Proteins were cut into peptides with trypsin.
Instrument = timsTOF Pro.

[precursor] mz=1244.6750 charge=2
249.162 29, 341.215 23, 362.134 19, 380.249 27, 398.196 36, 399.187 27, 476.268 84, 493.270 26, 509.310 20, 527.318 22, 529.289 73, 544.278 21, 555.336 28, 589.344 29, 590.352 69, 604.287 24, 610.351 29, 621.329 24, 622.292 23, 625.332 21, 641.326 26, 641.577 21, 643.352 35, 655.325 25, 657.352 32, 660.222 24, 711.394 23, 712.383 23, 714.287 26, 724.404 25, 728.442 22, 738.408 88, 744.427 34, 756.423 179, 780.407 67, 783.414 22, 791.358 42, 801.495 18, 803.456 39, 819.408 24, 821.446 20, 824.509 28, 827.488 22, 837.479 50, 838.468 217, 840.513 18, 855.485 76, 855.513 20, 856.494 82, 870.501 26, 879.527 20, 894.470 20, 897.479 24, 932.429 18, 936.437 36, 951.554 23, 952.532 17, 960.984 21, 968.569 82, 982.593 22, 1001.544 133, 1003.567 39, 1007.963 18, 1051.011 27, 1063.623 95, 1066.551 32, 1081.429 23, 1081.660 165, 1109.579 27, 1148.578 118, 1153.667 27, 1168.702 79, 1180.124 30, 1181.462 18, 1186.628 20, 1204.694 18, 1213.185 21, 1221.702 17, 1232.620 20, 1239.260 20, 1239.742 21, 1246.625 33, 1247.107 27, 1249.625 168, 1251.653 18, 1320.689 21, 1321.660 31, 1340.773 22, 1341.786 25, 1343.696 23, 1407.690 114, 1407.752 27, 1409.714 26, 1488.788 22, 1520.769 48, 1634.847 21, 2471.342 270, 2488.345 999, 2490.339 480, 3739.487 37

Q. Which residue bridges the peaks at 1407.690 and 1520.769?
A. For a gap of 113.079, the match is leucine or isoleucine (L/I), with residue mass 113.084.

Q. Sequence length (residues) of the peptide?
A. Number of residues: 23.

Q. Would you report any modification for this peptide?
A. Yes. Modification entry: oxidation on M14.

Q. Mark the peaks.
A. internal IQV at 341.215, b4-18 at 398.196, b4-17 at 399.187, y4 at 476.268, b5 at 529.289, y5 at 589.344, y11(2+) at 625.332, internal PTDVLE at 655.325, b6 at 657.352, b7-18 at 738.408, b7 at 756.423, y7 at 803.456, a8 at 827.488, b8-18 at 837.479, b8-17 at 838.468, b8 at 855.485, b8 isotope at 856.494, b9-17 at 951.554, b9 at 968.569, y9 at 1001.544, b10-18 at 1063.623, b10 at 1081.660, y10 at 1148.578, b11 at 1168.702, b12-18 at 1221.702, y11-17 at 1232.620, b12 at 1239.742, y11 at 1249.625, y12 at 1320.689, b13 at 1340.773, b13 isotope at 1341.786, y13-64 at 1343.696, y13 at 1407.690, y14 at 1520.769, prec at 2488.345

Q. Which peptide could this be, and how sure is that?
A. LNTSIQVVLLSATM[Oxidation]PTDVLEVTK
Confidence: almost certain, 99%

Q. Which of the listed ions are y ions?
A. y4, y5, y7, y9, y10, y11, y12, y13 and y14.